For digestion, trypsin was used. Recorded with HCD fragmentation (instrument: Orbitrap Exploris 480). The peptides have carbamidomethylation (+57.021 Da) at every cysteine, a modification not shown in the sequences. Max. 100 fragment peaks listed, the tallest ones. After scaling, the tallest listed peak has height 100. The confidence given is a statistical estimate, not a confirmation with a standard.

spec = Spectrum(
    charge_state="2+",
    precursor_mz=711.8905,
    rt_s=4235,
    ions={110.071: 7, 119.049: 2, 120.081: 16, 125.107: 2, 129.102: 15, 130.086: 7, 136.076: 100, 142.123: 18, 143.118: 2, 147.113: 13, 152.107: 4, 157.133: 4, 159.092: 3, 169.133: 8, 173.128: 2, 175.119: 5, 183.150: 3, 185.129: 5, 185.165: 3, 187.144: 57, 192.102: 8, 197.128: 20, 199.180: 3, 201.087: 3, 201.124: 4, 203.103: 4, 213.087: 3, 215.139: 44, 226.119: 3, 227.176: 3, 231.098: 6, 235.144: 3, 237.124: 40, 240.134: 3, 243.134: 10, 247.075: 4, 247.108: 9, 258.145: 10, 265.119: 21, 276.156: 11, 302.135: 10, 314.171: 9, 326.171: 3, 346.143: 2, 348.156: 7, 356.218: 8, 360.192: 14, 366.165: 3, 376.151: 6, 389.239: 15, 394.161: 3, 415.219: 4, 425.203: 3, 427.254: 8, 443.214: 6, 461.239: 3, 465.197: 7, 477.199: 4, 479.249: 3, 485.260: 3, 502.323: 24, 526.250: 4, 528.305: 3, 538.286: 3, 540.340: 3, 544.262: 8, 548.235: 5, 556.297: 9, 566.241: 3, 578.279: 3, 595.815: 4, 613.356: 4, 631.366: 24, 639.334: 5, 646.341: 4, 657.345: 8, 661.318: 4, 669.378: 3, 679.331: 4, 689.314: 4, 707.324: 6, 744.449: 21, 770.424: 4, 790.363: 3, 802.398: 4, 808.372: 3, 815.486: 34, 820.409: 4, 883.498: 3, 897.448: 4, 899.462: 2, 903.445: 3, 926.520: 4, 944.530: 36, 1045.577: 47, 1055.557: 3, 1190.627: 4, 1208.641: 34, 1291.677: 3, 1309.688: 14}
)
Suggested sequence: LTYTEAIEILQ(+0.98)K (confident)
Chemical formula: C65H107N13O22
Precursor mass error: +0.8 ppm
Backbone bonds with an ion: 11 of 11
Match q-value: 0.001
Observed mass: 1421.766 Da
Fragment ions: y1-H2O at 129.102, y1-NH3 at 130.086, Imm-Y at 136.076, y1 at 147.113, int AI-CO at 157.133, int AI at 185.129, a2 at 187.144, b2-H2O at 197.128, int IL-CO at 199.180, int EA at 201.087, int TE-CO at 203.103, int TE-H2O at 213.087, b2 at 215.139, int IL at 227.176, int TE at 231.098, int TY-CO at 237.124, int IE at 243.134, int TY-H2O at 247.108, y2-H2O at 258.145, int TY at 265.119, y2 at 276.156, int TEA at 302.135, int EAI at 314.171, int TYT-H2O at 348.156, int IEI at 356.218, b3-H2O at 360.192, int TYT at 366.165, int YTE-H2O at 376.151, y3 at 389.239, int YTE at 394.161, int TEAI at 415.219, int AIEI at 427.254, int EAIE at 443.214, b4-H2O at 461.239, int YTEA at 465.197, b4 at 479.249, int EILQ(+0.98) at 485.260, y4 at 502.323, y10-H2O++ at 595.815, y5-H2O at 613.356, y5 at 631.366, y11-H2O++ at 646.341, b6-H2O at 661.318, b6 at 679.331, y6 at 744.449, y7 at 815.486, b8-H2O at 903.445, y8-H2O at 926.520, y8 at 944.530, y9 at 1045.577, y10-H2O at 1190.627, y10 at 1208.641, y11-H2O at 1291.677, y11 at 1309.688